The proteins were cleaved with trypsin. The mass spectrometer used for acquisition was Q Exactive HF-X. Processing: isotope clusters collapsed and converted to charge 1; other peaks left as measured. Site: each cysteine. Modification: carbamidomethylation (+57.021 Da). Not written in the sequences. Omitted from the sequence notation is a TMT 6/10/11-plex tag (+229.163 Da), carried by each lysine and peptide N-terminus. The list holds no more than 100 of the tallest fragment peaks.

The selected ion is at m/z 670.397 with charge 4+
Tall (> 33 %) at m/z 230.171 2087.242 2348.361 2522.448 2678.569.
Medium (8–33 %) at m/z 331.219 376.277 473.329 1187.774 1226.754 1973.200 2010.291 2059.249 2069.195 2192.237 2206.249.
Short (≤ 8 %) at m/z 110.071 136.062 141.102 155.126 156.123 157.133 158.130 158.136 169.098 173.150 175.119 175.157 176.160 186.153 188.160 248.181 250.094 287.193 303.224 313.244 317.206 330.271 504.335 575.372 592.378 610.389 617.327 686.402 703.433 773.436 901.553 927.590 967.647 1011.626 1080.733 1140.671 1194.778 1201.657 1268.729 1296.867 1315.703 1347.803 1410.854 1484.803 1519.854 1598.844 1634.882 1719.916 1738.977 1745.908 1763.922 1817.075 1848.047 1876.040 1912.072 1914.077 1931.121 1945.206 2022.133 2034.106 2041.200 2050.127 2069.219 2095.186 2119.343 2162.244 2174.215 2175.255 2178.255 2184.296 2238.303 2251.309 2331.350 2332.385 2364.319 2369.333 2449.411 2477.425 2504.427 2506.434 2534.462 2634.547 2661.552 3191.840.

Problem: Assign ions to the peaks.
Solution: 376.277: y1, 473.329: y2, 610.389: y3, 967.647: y4, 1080.733: y5, 1194.778: y6, 1410.854: y8, 2251.309: y13, 2348.361: y14, 331.219: b1, 1011.626: b5, 1140.671: b6, 1268.729: b7, 1484.803: b9, 1598.844: b10, 2069.195: b12, 2206.249: b13, 592.378: y3-H2O, 2331.350: y14-NH3, 303.224: a1, 2041.200: a12, 2178.255: a13, 2678.569: prec, 110.071: imm(H), 230.171: cleaved tag

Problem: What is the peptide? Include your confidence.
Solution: TPPKEEQSENLKHPK
Confidence in the match: 99%
Competing matches: none found

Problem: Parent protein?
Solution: Protein odr-4 homolog (ODR4, Q5SWX8), residues 47 to 61.